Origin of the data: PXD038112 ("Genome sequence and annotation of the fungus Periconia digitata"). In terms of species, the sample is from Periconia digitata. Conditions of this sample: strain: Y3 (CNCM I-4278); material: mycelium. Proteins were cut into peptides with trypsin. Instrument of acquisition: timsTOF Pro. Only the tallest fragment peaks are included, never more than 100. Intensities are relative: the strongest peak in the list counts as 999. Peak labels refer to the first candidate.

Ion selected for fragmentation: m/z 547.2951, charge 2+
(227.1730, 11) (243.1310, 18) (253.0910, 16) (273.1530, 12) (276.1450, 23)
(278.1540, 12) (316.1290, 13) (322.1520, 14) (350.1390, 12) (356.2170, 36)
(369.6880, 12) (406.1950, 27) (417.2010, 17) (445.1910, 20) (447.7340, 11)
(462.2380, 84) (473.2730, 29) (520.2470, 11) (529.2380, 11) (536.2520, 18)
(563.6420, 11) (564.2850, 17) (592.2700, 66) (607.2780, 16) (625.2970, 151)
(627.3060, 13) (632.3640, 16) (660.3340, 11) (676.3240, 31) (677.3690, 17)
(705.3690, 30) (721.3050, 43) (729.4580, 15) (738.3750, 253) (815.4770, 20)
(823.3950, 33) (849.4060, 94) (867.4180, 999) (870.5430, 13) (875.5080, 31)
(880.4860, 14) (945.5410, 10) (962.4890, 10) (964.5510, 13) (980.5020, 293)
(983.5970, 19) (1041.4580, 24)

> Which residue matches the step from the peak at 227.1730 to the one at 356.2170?
The gap comes to 129.0440. The residue that fits is glutamate (E), residue mass 129.0426.

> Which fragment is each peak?
462.2380	y3
625.2970	y4
738.3750	y5
369.6880	y5++
867.4180	y6
980.5020	y7
227.1730	b2
356.2170	b3
632.3640	b5
607.2780	y4-H2O
849.4060	y6-H2O
962.4890	y7-H2O
243.1310	int LE
316.1290	int WE
406.1950	int ELY
592.2700	int ELYW

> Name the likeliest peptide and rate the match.
* LLELYWEK, probability 0.99

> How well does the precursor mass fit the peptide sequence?
-9.0 ppm, based on a calculated m/z of 547.3001.

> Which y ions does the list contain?
y3, y4, y5, y6 and y7.

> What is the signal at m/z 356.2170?
The signal at m/z 356.2170 corresponds to b3, namely the first 3 residues (LLE), charge 1+.